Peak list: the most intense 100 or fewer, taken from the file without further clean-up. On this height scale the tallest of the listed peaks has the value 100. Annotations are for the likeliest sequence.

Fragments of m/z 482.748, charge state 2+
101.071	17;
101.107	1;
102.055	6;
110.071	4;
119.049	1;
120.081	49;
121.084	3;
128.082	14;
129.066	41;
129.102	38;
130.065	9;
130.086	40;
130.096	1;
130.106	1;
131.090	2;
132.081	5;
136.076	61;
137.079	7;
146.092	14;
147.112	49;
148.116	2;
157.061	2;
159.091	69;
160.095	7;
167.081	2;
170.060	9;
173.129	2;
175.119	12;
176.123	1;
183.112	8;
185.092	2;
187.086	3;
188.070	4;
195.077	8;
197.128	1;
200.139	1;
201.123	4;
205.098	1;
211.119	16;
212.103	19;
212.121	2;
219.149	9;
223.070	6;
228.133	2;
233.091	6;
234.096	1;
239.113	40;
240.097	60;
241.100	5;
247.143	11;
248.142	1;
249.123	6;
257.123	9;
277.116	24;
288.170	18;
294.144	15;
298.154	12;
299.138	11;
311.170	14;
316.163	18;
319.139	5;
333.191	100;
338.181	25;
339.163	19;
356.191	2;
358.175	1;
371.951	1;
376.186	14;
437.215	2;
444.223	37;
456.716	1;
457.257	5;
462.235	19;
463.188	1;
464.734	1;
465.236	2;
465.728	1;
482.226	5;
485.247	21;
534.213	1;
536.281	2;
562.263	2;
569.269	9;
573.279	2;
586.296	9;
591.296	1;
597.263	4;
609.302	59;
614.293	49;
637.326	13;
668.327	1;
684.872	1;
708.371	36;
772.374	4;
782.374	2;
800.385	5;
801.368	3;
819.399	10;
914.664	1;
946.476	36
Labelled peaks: 101.071 = a_1 | 101.107 = imm. K | 102.055 = imm. E | 120.081 = imm. F | 121.084 = imm. F isotope | 129.102 = y_1-H2O | 130.086 = y_1-NH3 | 131.090 = y_1-NH3 isotope | 147.112 = y_1 | 148.116 = y_1 isotope | 159.091 = imm. W | 160.095 = imm. W isotope | 200.139 = internal-QV-CO | 219.149 = internal-VF-CO | 228.133 = internal-QV | 239.113 = b_2-H2O | 240.097 = b_2-NH3 | 241.100 = b_2-NH3 isotope | 247.143 = internal-VF | 249.123 = internal-FE-CO | 257.123 = b_2 | 277.116 = internal-FE | 316.163 = y_2-NH3 | 333.191 = y_2 | 338.181 = b_3-H2O | 339.163 = b_3-NH3 | 356.191 = b_3 | 358.175 = internal-VFE-H2O | 376.186 = internal-VFE | 444.223 = y_3-H2O | 462.235 = y_3 | 485.247 = b_4-H2O | 562.263 = internal-VFEW | 591.296 = y_4-H2O | 609.302 = y_4 | 614.293 = b_5-H2O | 708.371 = y_5 | 819.399 = y_6-NH3
Assignment: QQVFEWK, 99%
Modified residues: none
Elemental formula: C46H65N11O12
Calculated mass: 963.4814 Da
Cleavages seen: 5 of 6
From protein: Alpha-L-iduronidase (IDUA, P35475)
Taxon: Homo sapiens
Neutral mass: 963.481 Da

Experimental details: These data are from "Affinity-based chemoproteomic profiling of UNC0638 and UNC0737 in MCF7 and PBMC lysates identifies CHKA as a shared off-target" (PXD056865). Material from Homo sapiens was analysed. Affinity-based chemoproteomics was used to find protein targets of the G9a/GLP inhibitor UNC0638 and its inactive control UNC0737. A biotinylated UNC0638 analogue on streptavidin beads enriched binders from MCF7 or PBMC lysates pre-incubated with DMSO, UNC0638 or UNC0737 as competitors. The sample: strain: peripheral blood mononuclear cells; material: whole cell lysate; extract: affinity pull-down on immobilised UNC0965 (biotinylated UNC0638). The protease here was trypsin. Recorded on Q Exactive. Fragments with a clear isotope pattern were recalculated as singly charged ions.